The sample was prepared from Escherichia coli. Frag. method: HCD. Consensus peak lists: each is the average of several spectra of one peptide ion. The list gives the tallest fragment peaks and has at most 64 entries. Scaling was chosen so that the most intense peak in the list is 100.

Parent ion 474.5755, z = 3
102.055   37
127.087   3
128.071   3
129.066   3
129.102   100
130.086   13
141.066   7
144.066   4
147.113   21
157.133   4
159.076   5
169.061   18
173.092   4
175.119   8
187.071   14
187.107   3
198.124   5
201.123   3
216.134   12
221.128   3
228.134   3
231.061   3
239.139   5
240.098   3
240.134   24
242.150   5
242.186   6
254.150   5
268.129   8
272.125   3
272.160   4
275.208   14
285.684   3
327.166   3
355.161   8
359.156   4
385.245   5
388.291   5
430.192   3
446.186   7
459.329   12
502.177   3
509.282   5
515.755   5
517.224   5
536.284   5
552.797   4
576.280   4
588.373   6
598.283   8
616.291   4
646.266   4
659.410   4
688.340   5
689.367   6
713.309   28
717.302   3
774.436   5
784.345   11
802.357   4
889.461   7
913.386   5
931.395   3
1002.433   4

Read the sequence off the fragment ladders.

The neutral mass of the precursor (m/z 474.5755, 3+) is 1420.705 Da.

y series | from C-terminus | start H2O + H+ (19.018):
y1 147.113: +128.095 = K
y2 275.208: +128.095 = K
y3 388.291: +113.083 = L/I
y4 459.329: +71.038 = A
y5 588.373: +129.044 = E
y6 659.410: +71.037 = A
y7 774.436: +115.026 = D
y8 889.461: +115.025 = D
The last y ion falls 532.25 short of MH+, which corresponds to unidentified residues

Reading, N- to C-terminus: (532.25 Da)DDAEALKK (unresolved stretches are given as masses). I and L are not distinguished.

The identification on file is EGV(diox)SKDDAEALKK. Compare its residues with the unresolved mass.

The gap of 532.25 is EGV(diox)SK, calculated 532.249.
Calculated mass 1420.705 Da; observed 1420.705 Da.

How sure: 0.99
Assigned peaks: 102.055 a1 | 129.102 y1-H2O | 130.086 y1-NH3 | 147.113 y1 | 159.076 a2 | 169.061 b2-H2O | 187.071 b2 | 272.125 int. AEA | 275.208 y2 | 285.684 y5-H2O++ | 359.156 int. KDD | 388.291 y3 | 430.192 int. KDDA | 446.186 int. SKDD | 459.329 y4 | 509.282 y9++ | 552.797 y10++ | 588.373 y5 | 659.410 y6 | 774.436 y7 | 889.461 y8